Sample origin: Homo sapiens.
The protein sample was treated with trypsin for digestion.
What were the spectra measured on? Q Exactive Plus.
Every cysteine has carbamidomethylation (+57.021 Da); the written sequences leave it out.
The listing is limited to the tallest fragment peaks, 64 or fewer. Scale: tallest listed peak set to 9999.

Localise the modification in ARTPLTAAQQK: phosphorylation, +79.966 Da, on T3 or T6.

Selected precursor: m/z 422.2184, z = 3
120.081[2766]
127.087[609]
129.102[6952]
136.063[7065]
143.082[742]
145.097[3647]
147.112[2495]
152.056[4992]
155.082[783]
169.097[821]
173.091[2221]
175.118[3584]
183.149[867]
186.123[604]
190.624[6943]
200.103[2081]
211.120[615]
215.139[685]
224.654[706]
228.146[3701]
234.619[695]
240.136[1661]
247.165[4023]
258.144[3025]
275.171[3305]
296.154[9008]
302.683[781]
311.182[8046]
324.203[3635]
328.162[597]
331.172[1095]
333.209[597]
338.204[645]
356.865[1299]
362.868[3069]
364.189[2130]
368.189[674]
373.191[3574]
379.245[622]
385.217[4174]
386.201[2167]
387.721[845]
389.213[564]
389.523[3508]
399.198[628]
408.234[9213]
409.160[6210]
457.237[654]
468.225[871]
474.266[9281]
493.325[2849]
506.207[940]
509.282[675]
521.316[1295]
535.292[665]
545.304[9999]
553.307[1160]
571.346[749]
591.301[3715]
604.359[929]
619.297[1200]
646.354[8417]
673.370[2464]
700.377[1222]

Fits T3, not T6: b3 at 409.160, b5 at 619.297 and y6 at 646.354. Modified at T3: ART[Phospho]PLTAAQQK.

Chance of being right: 0.99
Peak assignments: y1-H2O = 129.10 | internal AA = 143.08 | internal TA-CO = 145.10 | y1 = 147.11 | internal TA-H2O = 155.08 | internal TA = 173.09 | internal AQ = 200.10 | b2-NH3 = 211.12 | internal LT = 215.14 | b2 = 228.15 | y2-NH3 = 258.14 | y2 = 275.17 | b3-H3PO4 = 311.18 | internal AQQ = 328.16 | y3-H2O = 385.22 | y3-NH3 = 386.20 | internal AAQQ = 399.20 | b4-H3PO4 = 408.23 | b3 = 409.16 | y4-NH3 = 457.24 | y4 = 474.27 | b4 = 506.21 | b5-H3PO4 = 521.32 | y5 = 545.30 | a5 = 591.30 | b5 = 619.30 | y6 = 646.35